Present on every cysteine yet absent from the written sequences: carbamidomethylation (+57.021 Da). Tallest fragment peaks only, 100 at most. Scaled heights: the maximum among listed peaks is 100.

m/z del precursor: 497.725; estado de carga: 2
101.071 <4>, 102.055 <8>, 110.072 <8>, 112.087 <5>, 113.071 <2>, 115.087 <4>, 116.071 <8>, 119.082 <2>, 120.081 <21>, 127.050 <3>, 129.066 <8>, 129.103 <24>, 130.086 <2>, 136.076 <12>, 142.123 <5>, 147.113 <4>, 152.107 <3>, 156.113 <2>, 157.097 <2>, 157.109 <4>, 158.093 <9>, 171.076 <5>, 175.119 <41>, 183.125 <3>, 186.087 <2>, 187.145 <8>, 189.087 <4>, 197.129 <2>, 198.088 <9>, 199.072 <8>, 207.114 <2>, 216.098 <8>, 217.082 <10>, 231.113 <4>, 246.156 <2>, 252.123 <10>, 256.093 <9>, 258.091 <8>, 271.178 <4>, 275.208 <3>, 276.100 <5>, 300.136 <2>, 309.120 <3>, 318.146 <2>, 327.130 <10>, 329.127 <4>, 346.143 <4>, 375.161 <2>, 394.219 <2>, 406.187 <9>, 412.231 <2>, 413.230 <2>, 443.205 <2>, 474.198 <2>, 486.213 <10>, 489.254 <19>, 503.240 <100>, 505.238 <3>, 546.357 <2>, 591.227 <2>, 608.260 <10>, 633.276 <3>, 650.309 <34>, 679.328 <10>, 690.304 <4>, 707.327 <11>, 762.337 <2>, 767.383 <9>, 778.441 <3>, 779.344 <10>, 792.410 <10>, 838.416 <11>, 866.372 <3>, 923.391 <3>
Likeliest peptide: AGSEFPCAR
Probability correct: 99%
Other possibilities: -
Mods: only the fixed ones; Share of listed intensity explained: 58%; Bond coverage: 7 of 8; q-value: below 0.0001; Protein: Anchored cell wall protein 6 (acw-6, Q1K5D9); Location: 38-46; Protein's organism: Neurospora crassa; Observed mass: 993.435 Da
Explained peaks: 503.240 y4 | 175.119 y1 | 650.309 y5 | 120.081 Imm-F | 252.123 y4^2 | 327.130 b4-H2O | 779.344 y6 | 486.213 y4-NH3 | 217.082 internal-SE | 198.088 b3-H2O | 158.093 y1-NH3 | 406.187 y3 | 199.072 internal-SE-H2O | 129.066 b2 | 258.091 internal-PC | 216.098 b3 | 102.055 Imm-E | 112.087 Imm-R-NH3 | 189.087 internal-SE-CO | 329.127 internal-PCA | 101.071 a2 | 157.109 y1-H2O | 633.276 y5-NH3 | 246.156 y2 | 474.198 b5-H2O

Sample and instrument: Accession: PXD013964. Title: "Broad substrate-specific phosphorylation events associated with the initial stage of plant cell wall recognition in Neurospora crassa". The sample originates from Neurospora crassa. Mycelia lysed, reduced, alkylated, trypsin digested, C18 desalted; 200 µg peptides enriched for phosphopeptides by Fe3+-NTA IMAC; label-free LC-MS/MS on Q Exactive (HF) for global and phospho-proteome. Sample conditions: strain: FGSC 2489; genotype: wild type; medium: Vogel's salts, pre-grown on 2% sucrose; treatment: D-galacturonic acid + L-rhamnose; dose: 1 mM each; time: 2 minute. enzyme=trypsin.